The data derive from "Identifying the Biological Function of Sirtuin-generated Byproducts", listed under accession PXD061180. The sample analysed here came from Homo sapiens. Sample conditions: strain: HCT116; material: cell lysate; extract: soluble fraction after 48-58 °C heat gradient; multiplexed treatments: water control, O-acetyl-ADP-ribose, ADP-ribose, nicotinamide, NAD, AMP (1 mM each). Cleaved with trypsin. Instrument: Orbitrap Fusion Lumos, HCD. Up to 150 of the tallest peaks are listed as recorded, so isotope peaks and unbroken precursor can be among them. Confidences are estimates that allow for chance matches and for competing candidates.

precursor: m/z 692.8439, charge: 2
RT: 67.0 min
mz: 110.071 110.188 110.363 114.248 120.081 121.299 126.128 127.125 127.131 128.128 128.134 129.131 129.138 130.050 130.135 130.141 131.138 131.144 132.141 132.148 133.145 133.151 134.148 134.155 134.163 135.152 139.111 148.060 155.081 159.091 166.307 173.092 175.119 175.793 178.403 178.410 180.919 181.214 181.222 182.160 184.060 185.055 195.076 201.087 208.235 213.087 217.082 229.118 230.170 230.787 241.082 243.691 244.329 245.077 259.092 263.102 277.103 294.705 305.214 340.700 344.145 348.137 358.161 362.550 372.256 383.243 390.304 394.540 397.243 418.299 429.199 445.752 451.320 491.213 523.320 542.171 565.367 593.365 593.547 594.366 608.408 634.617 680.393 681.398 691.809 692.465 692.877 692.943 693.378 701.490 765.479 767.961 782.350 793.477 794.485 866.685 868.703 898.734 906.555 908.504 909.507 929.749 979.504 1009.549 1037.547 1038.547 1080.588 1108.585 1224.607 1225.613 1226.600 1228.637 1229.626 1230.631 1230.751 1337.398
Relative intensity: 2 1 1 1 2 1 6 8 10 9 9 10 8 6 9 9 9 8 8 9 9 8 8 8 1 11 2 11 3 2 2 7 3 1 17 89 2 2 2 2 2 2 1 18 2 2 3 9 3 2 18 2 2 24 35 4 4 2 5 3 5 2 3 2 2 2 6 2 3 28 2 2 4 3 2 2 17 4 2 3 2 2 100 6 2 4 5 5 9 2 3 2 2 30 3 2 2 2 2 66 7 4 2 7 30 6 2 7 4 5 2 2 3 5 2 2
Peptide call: (+304.21)-IFDIDEAEE - near certain, 99%
Molecular formula: C55[13C]7H94N10[15N]2O23 | Backbone bonds with an ion: 8 of 8 | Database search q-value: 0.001 | Measured neutral mass: 1383.673 Da | Residues whose order the peaks leave open: none
Ions assigned:
120.08: imm. F
126.13: reporter ion
127.13: reporter ion
127.13: reporter ion
128.13: reporter ion
128.13: reporter ion
129.13: reporter ion
129.14: reporter ion
130.05: y1-H2O
130.14: reporter ion
130.14: reporter ion
131.14: reporter ion
131.14: reporter ion
132.14: reporter ion
132.15: reporter ion
133.15: reporter ion
133.15: reporter ion
134.15: reporter ion
134.16: reporter ion
135.15: reporter ion
148.06: y1
173.09: internal EA-CO
201.09: internal EA
217.08: internal DE-CO
229.12: internal DI
245.08: internal DE
259.09: y2-H2O
263.10: internal FD
277.10: y2
305.21: whole tag
344.15: internal DID
348.14: y3
358.16: internal IDE
390.30: a1
418.30: b1
429.20: internal IDEA
491.21: internal FDID
565.37: b2
680.39: b3
681.40: b3 13C
765.48: a4
793.48: b4
794.49: b4 13C
908.50: b5
909.51: b5 13C
1009.55: a6
1037.55: b6
1038.55: b6 13C
1080.59: a7
1108.59: b7